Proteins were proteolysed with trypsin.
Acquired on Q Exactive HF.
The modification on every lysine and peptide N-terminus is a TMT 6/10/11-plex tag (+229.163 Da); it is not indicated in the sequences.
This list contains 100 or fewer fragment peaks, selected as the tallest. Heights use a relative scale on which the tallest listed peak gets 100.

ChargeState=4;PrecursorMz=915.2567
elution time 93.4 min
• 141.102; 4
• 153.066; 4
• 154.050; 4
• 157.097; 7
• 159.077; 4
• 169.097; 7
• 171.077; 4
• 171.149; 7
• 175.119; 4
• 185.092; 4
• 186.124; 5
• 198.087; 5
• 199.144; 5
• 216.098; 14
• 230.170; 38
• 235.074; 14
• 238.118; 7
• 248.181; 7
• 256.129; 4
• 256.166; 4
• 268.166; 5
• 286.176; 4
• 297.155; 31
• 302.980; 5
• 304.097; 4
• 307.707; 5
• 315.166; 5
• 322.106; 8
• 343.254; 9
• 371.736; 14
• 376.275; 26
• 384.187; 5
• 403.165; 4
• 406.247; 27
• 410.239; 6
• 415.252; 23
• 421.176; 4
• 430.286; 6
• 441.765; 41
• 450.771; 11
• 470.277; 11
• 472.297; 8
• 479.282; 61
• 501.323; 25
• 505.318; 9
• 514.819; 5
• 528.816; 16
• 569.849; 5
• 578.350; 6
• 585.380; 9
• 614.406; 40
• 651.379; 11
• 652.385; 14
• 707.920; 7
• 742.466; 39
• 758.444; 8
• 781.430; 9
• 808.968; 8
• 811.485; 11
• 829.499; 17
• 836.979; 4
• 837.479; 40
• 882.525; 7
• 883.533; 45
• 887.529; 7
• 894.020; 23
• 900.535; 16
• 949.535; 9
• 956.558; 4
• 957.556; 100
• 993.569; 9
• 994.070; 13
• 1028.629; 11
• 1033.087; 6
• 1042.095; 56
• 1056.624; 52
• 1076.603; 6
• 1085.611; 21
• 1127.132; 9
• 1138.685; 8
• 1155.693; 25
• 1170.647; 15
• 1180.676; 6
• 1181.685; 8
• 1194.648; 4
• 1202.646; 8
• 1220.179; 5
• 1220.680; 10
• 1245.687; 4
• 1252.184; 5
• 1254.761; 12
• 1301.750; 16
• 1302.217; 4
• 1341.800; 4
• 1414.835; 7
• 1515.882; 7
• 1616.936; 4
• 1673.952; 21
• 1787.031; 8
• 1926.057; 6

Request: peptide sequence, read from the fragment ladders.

A neutral mass of 3656.998 Da follows from the precursor at m/z 915.2567 with charge 4+.

y ladder as read from the C-terminus, with water plus a proton (19.018) as the base:
y1 376.275: +357.257 = K(+229.16)
y2 505.318: +129.043 = E
y3 652.385: +147.067 = F
y4 781.430: +129.045 = E
y5 1138.685: +357.255 = K(+229.16)
y6 1301.750: +163.065 = Y
y7 1414.835: +113.085 = L/I
y8 1515.882: +101.047 = T
y9 1616.936: +101.054 = T
y10 1673.952: +57.016 = G
y11 1787.031: +113.079 = L/I
Step from the last y ion to MH+: 1870.97 = a gap that this step does not resolve

b fragments, read from the N-terminus, starting with one proton (1.007):
b1 343.254: +342.247 = L/I with the terminal +229.16
b2 430.286: +87.032 = S
b3 501.323: +71.037 = A
b4 614.406: +113.083 = L/I
b5 742.466: +128.060 = Q
b6 829.499: +87.033 = S
b7 900.535: +71.036 = A
b8 957.556: +57.021 = G
b9 1056.624: +99.068 = V
b10 1155.693: +99.069 = V
b11 1254.761: +99.068 = V
b12 1341.800: +87.039 = S

Joining the ladders at b 1341.800 and y 1787.031: 530.18 = a gap that this step does not resolve

Partial sequence: LSALQSAGVVVS[530.18 Da]LGTTLYKEFEK. L stands for leucine or isoleucine, which have the same mass.

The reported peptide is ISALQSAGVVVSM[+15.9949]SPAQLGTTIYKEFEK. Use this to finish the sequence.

M[+15.9949]SPAQ accounts for the 530.18 gap (calc. 530.216).
The whole peptide comes to 3657.031 Da, against 3656.998 measured.

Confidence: 0.99
Peak labels: 141.102 is PA-CO internal, 157.097 is GV internal, 159.077 is SA internal, 169.097 is PA internal, 171.149 is VV-CO internal, 185.092 is SP internal, 198.087 is QS-H2O internal, 199.144 is VV internal, 216.098 is QS internal, 230.170 is intact tag, 235.074 is SM[+15.9949] internal, 238.118 is SPA-H2O internal, 256.129 is SPA internal, 256.166 is GVV internal, 268.166 is VVS-H2O internal, 286.176 is VVS internal, 297.155 is PAQ internal, 304.097 is SM[+15.9949]S-H2O internal, 315.166 is SAGV internal, 322.106 is SM[+15.9949]S internal, 343.254 is b1, 376.275 is y1, 384.187 is SPAQ internal, 403.165 is M[+15.9949]SPA internal, 410.239 is PAQL internal, 421.176 is VSM[+15.9949]S internal, 430.286 is b2, 501.323 is b3, 505.318 is y2, 569.849 is y5++, 614.406 is b4, 651.379 is y6++, 652.385 is y3, 707.920 is y7++, 742.466 is b5, 758.444 is y8++, 781.430 is y4, 808.968 is y9++, 811.485 is b6-H2O, 829.499 is b6, 837.479 is y10++, 882.525 is b7-H2O, 894.020 is y11++, 900.535 is b7, 949.535 is y12-NH3++, 957.556 is b8, 993.569 is y13++, 994.070 is y13++ 13C, 1028.629 is a9, 1033.087 is y14-H2O++, 1042.095 is y14++, 1056.624 is b9, 1076.603 is y15-H2O++, 1085.611 is y15++, 1138.685 is y5, 1155.693 is b10, 1170.647 is y17-CH4SO++, 1202.646 is y17++, 1220.179 is y18-CH4SO++, 1220.680 is y18-CH4SO++ 13C, 1252.184 is y18++, 1254.761 is b11, 1301.750 is y6, 1341.800 is b12, 1414.835 is y7, 1515.882 is y8, 1616.936 is y9, 1673.952 is y10, 1787.031 is y11